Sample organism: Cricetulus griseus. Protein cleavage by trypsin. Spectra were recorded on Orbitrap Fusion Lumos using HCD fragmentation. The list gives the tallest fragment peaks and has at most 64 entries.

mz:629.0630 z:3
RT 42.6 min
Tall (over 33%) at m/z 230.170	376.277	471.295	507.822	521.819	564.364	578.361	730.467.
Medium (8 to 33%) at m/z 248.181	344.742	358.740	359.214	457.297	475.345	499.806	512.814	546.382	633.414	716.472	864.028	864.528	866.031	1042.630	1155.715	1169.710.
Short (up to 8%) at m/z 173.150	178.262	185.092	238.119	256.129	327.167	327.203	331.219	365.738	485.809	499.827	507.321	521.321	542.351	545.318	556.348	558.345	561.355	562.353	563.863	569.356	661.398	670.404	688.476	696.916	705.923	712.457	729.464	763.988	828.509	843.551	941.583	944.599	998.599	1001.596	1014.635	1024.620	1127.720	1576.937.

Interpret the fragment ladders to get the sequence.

The precursor has m/z 629.0630 and charge 3+, which gives a neutral mass of 1884.167 Da.

y series, read from the C-terminus, starting from water plus a proton (19.018):
y1 376.277: +357.259 = K(+229.16)
y2 475.345: +99.068 = V
y3 546.382: +71.037 = A
y4 633.414: +87.032 = S
y5 730.467: +97.053 = P
y6 843.551: +113.084 = L/I
y7 944.599: +101.048 = T
y9 1169.710: +225.111 = a gap that may be P + Q (this step gives no order)
From the final y ion to the full peptide (MH+): 715.46 = a gap that may be E + K(+229.16), after taking off the terminal +229.16 (this step gives no order)

Reading from the N-terminal end, the b series starts at a proton (1.007):
b1 359.214: +358.207 = E with the terminal +229.16
b2 716.472: +357.258 = K(+229.16)
b4 941.583: +225.111 = a gap that may be P + Q (this step gives no order)
b5 1042.630: +101.047 = T
b6 1155.715: +113.085 = L/I

Together the steps give (tmt)-EK(tmt)<225.111>TLPSAVK(tmt), with each open stretch written as its mass. I and L are not distinguished.

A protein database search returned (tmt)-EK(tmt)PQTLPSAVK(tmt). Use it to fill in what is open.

225.111 = PQ (calculated 225.111)
Total: 1884.165 Da calculated, 1884.167 Da from the precursor.

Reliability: near certain, 99%
Peak identities:
730.467 y5
521.819 b5^2
230.170 tag ion
376.277 y1
471.295 b4^2
578.361 b6^2
633.414 y4
546.382 y3
475.345 y2
512.814 b5-H2O^2
716.472 b2
358.740 b2^2
1042.630 b5
1169.710 y9
359.214 b1
1155.715 b6
843.551 y6
670.404 b8^2
569.356 b6-H2O^2
365.738 y5^2
941.583 b4
705.923 b9^2
944.599 y7
1127.720 a6
1014.635 a5
256.129 int. PSA
763.988 y10^2
688.476 a2
331.219 a1
712.457 y5-H2O
1024.620 b5-H2O
238.119 int. PSA-H2O
185.092 int. PS
696.916 b9-H2O^2
327.167 int. PQT
661.398 b8-H2O^2